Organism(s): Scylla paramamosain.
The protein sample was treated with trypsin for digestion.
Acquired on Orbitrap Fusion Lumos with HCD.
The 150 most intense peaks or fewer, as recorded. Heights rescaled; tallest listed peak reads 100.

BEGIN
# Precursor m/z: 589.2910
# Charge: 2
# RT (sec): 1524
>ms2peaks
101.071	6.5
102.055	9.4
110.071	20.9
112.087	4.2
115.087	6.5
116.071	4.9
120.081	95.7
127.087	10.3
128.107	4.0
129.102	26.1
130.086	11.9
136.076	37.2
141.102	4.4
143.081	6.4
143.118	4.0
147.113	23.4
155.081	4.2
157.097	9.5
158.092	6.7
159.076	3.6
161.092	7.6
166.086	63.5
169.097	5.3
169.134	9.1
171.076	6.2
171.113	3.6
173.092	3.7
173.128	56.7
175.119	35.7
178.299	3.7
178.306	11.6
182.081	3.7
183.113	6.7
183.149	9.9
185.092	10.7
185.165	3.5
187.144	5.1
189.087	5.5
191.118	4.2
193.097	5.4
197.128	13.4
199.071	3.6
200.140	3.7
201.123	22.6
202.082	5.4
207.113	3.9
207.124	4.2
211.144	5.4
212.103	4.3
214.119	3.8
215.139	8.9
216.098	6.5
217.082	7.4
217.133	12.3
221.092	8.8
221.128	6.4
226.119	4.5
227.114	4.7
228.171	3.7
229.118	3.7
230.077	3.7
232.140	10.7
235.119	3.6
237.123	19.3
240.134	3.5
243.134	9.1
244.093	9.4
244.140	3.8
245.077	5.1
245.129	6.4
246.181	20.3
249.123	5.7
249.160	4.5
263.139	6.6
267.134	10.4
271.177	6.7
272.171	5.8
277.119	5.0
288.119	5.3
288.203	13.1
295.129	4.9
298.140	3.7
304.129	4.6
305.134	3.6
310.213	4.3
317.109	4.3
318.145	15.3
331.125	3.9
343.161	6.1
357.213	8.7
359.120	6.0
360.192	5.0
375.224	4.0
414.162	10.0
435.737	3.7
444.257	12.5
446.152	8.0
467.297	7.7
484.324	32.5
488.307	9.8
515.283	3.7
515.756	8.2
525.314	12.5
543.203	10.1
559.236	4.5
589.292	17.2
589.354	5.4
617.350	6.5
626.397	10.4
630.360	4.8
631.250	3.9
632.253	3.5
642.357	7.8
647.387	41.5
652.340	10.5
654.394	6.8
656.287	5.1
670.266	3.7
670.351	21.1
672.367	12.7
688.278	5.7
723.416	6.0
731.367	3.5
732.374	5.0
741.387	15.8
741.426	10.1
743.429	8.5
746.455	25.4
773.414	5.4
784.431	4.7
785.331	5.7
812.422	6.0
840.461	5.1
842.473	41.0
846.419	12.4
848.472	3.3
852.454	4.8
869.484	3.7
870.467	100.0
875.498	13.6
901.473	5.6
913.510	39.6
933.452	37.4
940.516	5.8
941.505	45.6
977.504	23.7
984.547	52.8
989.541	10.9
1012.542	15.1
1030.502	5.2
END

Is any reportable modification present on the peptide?
No, none.

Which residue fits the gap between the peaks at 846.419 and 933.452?
The distance between the peaks is 87.033, which fits the residue mass of serine (S), 87.032.

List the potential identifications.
{"FPSNDELEVK": "99%"}

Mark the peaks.
102.055 immonium E, 120.081 immonium F, 129.102 y1-H2O, 130.086 y1-NH3, 147.113 y1, 217.133 a2, 228.171 y2-H2O, 245.129 b2, 246.181 y2, 357.213 y3-H2O, 375.224 y3, 488.307 y4, 515.756 y9++, 589.292 p++, 617.350 y5, 732.374 y6, 846.419 y7, 933.452 y8, 1030.502 y9

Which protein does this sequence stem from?
Discoidal lipoprotein and beta-glucan binding protein (A0A7T1ND56), residues 4050 to 4059; the same sequence is also encoded elsewhere (other genes: 1).

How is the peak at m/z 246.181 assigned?
m/z 246.181 represents y2, namely the last 2 residues (VK), charge 1+.